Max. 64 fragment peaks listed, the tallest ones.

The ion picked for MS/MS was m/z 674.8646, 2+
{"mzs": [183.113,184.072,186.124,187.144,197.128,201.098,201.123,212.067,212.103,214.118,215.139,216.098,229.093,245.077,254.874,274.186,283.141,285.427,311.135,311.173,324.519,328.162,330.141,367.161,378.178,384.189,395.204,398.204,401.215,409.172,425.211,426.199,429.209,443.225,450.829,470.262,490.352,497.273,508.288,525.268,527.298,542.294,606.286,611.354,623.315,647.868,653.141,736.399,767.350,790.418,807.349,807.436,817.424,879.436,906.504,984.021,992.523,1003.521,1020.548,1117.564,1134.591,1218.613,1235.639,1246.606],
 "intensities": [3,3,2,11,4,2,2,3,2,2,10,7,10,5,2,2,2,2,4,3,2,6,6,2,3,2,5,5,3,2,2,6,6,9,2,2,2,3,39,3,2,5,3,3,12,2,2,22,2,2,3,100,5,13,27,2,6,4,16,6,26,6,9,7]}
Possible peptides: {"ITNNVALDLGYR": "high, 99%"}
Modifications: none; Chemical formula: C59H97N17O19; Precursor mass error: -0.0 ppm; Share of listed intensity explained: 78%; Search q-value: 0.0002; Protein: Tia invasion determinant-related protein (CT0517, Q8KF15); Position in protein: 178-189; Taxon: Chlorobaculum tepidum; Neutral mass: 1347.715 Da
Matched peaks: 807.436: y7, 508.288: y4, 906.504: y8, 1134.591: y10, 736.399: y6, 1020.548: y9, 623.315: y5, 187.144: a2, 215.139: b2, 229.093: int NN, 443.225: b4, 1235.639: y11, 216.098: int TN, 429.209: int TNNV, 330.141: int TNN, 1117.564: y10-NH3, 1218.613: y11-NH3, 328.162: int NNV, 426.199: b4-NH3, 395.204: y3, 542.294: b5, 1003.521: y9-NH3, 197.128: b2-H2O, 525.268: b5-NH3, 311.173: b3-H2O, 378.178: y3-NH3, 606.286: y5-NH3, 186.124: int NV-CO, 201.098: int NN-CO, 214.118: int NV, 425.211: b4-H2O

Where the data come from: The sample is from Chlorobaculum tepidum TLS. Recorded for this sample: material: extracellular sulfur globules; time: 20 hours post incubation. Digestion: trypsin. Fragmented by HCD.